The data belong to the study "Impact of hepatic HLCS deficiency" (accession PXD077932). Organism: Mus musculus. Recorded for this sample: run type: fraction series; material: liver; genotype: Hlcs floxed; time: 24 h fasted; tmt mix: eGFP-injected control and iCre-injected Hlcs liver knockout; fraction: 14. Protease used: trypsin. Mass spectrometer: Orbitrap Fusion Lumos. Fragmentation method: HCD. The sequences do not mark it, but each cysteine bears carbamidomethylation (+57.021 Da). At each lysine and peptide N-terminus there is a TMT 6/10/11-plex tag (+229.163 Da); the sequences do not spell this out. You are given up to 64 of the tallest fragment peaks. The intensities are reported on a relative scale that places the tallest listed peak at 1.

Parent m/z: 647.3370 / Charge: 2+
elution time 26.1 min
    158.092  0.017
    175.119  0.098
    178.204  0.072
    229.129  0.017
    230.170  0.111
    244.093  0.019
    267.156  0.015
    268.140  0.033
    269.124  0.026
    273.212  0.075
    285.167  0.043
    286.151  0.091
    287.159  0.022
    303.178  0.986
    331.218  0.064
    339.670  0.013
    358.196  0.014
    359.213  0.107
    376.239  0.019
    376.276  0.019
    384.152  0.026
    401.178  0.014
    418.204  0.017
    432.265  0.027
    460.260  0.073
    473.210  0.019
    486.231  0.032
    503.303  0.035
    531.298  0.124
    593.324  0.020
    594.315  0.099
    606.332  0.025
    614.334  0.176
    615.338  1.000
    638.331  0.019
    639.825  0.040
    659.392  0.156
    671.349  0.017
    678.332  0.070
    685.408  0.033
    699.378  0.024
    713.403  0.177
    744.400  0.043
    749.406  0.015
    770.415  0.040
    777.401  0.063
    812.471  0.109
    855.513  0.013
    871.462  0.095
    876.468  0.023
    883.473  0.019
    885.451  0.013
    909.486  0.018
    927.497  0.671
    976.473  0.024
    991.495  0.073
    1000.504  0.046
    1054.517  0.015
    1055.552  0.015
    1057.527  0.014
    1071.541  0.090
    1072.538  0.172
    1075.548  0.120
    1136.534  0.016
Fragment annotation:
ion	m/z
y1 +R	175.119
y2 +Q	303.178
y3 +D	418.204
b1 +E	359.213
b2 +T	460.260
b3 +A	531.298
b4 +M(ox)	678.332
b5 +V	777.401
b6 +V	876.468
b7 +D	991.495
y1-NH3	158.092
y2-H2O	285.167
y2-NH3	286.151
y3-NH3	401.178
y6-CH4SO	699.378
y7-CH4SO	770.415
y8-CH4SO	871.462
b4-CH4SO	614.334
b5-CH4SO	713.403
b6-CH4SO	812.471
b7-CH4SO	927.497
b8-CH4SO	1055.552
a1	331.218
a2	432.265
a3	503.303
a5	749.406
precursor-CH4SO++	615.338
precursor-H2O++	638.331
intact tag	230.170
Rank 1: ETAM(ox)VVDQR
ID confidence: 99%
Mods: oxidation on M4; Molecular formula: C50[13C]4H93N14[15N]O19S; Error: -0.2 ppm; Explained intensity: 76%; Organism: Mus musculus; Measured neutral mass: 1292.659 Da; Residues whose order the peaks leave open: none